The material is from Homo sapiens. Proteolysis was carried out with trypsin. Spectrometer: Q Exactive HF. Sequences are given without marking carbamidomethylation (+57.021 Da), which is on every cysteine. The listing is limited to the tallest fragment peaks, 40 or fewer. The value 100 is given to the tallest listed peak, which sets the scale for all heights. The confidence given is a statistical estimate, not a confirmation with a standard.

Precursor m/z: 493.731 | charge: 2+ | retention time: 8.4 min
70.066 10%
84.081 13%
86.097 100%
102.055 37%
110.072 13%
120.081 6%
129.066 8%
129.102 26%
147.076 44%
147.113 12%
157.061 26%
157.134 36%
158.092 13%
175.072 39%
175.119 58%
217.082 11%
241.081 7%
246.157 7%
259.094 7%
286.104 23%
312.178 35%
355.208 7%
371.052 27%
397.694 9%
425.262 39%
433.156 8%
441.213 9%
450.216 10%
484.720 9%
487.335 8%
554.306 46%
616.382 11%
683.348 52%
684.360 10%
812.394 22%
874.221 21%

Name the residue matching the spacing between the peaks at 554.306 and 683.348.
Spacing 129.042 -> glutamate (E), residue mass 129.043.

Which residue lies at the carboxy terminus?
Arginine (R).

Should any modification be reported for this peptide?
None to report.

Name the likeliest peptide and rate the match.
SESEELHR
Probability correct: 0.99
Also possible: n/a

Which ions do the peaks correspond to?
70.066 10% ?
84.081 13% ?
86.097 100% imm. L/I
102.055 37% imm. E
110.072 13% imm. H
120.081 6% ?
129.066 8% ?
129.102 26% ?
147.076 44% ?
147.113 12% ?
157.061 26% ?
157.134 36% ?
158.092 13% y1-NH3
175.072 39% ?
175.119 58% y1
217.082 11% b2
241.081 7% internal-EE-H2O
246.157 7% ?
259.094 7% internal-EE
286.104 23% b3-H2O
312.178 35% y2
355.208 7% ?
371.052 27% ?
397.694 9% ?
425.262 39% y3
433.156 8% b4
441.213 9% y7-H2O^2+
450.216 10% y7^2+
484.720 9% ?
487.335 8% ?
554.306 46% y4
616.382 11% ?
683.348 52% y5
684.360 10% ?
812.394 22% ?
874.221 21% ?

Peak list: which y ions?
y1, y2, y3, y4, y5 and y7.

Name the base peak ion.
The identity of the m/z 86.097 peak is imm. L/I: the immonium ion of leucine or isoleucine.

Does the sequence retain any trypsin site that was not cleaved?
None present.